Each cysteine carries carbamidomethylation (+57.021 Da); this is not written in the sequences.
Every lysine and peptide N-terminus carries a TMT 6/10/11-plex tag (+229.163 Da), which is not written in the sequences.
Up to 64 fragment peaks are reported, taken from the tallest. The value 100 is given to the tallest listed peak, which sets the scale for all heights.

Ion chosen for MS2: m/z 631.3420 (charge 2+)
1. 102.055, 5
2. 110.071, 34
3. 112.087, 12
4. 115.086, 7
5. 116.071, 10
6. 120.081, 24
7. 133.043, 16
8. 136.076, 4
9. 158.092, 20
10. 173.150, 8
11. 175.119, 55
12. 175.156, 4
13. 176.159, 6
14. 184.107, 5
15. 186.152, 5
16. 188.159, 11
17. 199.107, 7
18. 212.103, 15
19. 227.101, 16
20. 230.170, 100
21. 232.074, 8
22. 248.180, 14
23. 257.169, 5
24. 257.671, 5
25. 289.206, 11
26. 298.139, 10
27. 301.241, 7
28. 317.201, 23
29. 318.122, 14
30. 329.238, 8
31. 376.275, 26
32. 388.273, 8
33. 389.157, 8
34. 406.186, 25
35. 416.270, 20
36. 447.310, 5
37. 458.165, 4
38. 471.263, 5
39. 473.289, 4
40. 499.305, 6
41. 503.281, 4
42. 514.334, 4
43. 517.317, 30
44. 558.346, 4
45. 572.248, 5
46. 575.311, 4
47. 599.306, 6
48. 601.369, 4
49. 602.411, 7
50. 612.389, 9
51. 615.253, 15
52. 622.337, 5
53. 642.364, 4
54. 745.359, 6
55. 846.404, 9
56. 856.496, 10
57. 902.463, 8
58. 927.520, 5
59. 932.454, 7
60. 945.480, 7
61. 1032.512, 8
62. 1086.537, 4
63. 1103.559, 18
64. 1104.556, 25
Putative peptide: SVTLPEACR
Confidence: 0.99
Molecular formula: C50[13C]4H93N14[15N]O17S
Calculated mass: 1260.6699 Da
Share of listed intensity explained: 54%
From protein: Ovarian and testicular apolipoprotein N (ApoN, Q68RU0)
Residues: 151-159
Protein's organism: Bos taurus
Precursor neutral mass: 1260.669 Da
Explained peaks:
imm. E	102.06
imm. R-NH3	112.09
imm. C(cam)	133.04
y1-NH3	158.09
y1	175.12
intact tag	230.17
a1	289.21
internal PEA	298.14
b1	317.20
y2-NH3	318.12
a2	388.27
y3-NH3	389.16
y3	406.19
b2	416.27
b3-H2O	499.31
b3	517.32
b4-H2O	612.39
y5-NH3	615.25
prec-H2O^2	622.34
y6	745.36
y7	846.40
b6	856.50
y8	945.48

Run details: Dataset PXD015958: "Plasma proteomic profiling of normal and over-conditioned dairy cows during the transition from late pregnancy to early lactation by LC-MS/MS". Sample origin: Bos taurus. Sample details: strain: Holstein; material: blood plasma. Protein digestion was performed with trypsin. MS used: Q Exactive Plus.